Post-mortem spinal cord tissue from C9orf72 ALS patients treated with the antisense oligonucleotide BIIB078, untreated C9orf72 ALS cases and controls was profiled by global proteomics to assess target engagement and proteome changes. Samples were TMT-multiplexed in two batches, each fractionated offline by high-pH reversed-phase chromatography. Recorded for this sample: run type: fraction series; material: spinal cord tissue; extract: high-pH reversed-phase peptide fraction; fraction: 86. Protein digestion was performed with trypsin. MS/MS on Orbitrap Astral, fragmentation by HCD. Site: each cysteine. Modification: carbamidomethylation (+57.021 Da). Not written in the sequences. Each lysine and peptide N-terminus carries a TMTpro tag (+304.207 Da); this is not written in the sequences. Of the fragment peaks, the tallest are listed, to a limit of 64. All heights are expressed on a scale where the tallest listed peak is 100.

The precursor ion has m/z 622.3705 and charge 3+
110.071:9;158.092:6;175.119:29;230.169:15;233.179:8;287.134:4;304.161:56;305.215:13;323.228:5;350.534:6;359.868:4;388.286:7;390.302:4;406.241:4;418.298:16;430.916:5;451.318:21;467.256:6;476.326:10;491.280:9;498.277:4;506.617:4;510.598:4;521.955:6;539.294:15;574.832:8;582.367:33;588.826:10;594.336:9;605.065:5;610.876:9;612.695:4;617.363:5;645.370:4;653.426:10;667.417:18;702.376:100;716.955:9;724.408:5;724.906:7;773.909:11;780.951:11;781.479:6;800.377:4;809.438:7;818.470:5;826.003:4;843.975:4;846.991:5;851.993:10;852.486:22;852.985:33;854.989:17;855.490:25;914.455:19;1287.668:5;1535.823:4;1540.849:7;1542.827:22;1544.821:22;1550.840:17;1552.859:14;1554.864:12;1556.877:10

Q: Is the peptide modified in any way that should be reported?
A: No, nothing to report.

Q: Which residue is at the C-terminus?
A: Arginine, i.e. R.

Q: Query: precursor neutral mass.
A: 1864.090 Da, calculated as (m/z − 1.00728) × 3.

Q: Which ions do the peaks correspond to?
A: y(6)+ 702.376, y(2)+ 304.161, b(5)++ 582.367, y(1)+ 175.119, y(8)+ 914.455, b(7)++ 667.417, b(1)+ 418.298, cleaved tag 305.215, b(3)++ 476.326, b(6)++ 610.876, b(8)++ 716.955, y(10)++ isotope 724.906, b(9)++ 781.479, y(1)-NH3+ 158.092, y(10)++ 724.408, a(1)+ 390.302, y(2)-NH3+ 287.134, y(7)-NH3+ 800.377

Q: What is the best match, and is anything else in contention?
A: ITKPDGIVEER, probability 99%